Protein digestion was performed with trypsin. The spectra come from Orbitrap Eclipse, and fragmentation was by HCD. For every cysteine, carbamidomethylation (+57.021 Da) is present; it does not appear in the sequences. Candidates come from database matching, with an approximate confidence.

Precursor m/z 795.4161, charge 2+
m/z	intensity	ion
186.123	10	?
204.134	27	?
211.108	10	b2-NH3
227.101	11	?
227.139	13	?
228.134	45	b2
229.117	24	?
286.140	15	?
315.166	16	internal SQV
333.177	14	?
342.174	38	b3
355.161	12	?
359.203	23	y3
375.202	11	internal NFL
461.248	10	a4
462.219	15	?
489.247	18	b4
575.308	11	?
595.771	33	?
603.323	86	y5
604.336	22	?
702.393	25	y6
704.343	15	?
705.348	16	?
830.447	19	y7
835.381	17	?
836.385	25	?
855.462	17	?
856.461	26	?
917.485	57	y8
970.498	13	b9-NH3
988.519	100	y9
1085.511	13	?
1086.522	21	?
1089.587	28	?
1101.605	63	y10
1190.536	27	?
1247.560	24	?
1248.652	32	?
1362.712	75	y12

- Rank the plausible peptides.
  VQNFLASQVPFPSR
Confidence: 90%

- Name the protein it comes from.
  3-hydroxyacyl-CoA dehydrogenase type-2 (H671_xg20529, A0A061HXL9), residues 225 to 238; number of other genes with the same peptide: 1.

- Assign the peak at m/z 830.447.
  m/z 830.447, ion y7, the last 7 residues (QVPFPSR), charge 1+.